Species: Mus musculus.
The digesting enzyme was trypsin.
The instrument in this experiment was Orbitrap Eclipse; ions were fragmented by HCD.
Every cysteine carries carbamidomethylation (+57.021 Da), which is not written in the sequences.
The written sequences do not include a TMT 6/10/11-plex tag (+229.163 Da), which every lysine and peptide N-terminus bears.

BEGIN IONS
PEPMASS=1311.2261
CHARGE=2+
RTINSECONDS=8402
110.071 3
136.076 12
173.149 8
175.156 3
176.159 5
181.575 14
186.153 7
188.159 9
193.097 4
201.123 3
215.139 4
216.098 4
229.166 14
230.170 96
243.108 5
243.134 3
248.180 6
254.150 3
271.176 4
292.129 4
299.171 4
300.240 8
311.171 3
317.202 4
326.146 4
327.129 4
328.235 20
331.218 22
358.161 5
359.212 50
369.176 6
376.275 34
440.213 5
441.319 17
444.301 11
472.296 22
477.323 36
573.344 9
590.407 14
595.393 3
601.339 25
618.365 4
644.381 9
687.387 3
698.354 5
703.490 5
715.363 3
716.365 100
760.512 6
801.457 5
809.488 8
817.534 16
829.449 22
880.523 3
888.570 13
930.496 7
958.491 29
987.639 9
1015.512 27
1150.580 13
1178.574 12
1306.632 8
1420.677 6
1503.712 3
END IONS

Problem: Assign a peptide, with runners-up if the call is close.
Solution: ELEDLEGYQNTIVAGGLITK, very high

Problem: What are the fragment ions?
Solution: b4 (716.365); cleaved tag (230.170); b1 (359.212); y2 (477.323); y1 (376.275); b6 (958.491); b7 (1015.512); b3 (601.339); b2 (472.296); a1 (331.218); b5 (829.449); y6 (817.534); y3 (590.407); y7 (888.570); a8 (1150.580); imm. Y (136.076); b8 (1178.574); a2 (444.301); a3 (573.344); y8 (987.639); b9 (1306.632); a6 (930.496); y5 (760.512); b10 (1420.677); internal-LED (358.161); internal-QN (243.108); y4 (703.490); a5 (801.457); b4-18 (698.354); internal-NT (216.098); internal-TI (215.139); internal-YQ (292.129); internal-AGGL (299.171); b11-18 (1503.712); internal-LE (243.134)

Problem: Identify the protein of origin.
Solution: Pre-mRNA-processing factor 40 homolog A (Prpf40a, Q9R1C7), residues 214 to 233.